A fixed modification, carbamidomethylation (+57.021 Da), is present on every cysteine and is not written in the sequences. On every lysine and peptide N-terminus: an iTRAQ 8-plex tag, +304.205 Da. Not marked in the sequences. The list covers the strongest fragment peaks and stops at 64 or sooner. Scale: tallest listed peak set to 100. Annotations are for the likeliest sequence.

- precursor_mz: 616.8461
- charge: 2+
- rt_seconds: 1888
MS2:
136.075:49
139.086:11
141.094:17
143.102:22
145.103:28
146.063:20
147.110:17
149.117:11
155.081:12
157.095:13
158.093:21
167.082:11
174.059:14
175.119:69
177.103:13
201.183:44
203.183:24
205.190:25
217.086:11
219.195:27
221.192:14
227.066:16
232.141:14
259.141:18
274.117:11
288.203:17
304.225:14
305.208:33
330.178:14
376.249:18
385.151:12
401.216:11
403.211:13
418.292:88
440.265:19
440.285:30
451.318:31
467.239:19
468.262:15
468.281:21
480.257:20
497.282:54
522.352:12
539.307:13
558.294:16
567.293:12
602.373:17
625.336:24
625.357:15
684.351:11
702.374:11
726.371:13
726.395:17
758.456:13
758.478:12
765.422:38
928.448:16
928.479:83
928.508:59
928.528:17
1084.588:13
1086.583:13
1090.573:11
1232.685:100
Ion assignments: 175.119 is y1+ +R, 765.422 is y7+, 468.281 is b1+ +Y, 702.374 is b3+ +FS, 158.093 is y1-NH3+, 259.141 is y2-NH3+, 330.178 is y3-NH3+, 401.216 is y4-NH3+, 440.285 is a1+, 136.075 is imm Y
Proposed sequence: YFSLAATR (prob. 90%)
Modified residues: only the fixed ones | Elemental formula: C50[13C]7H89N14[15N]O15 | Monoisotopic mass: 1231.6868 Da | Error: -7.4 ppm | Bond coverage: 3 of 7 | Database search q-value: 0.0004 | Source protein: Tropomodulin 3 (TMOD3, A0ABI7ZNA3) | Position in protein: 231-238 | Organism: Felis catus | Precursor neutral mass: 1231.678 Da

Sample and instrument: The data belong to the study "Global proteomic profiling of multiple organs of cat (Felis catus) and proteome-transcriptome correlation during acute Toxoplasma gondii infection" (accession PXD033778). Organism of origin: Felis catus. Recorded for this sample: time: 7 days post-infection. Digested with trypsin. Instrument = TripleTOF 5600.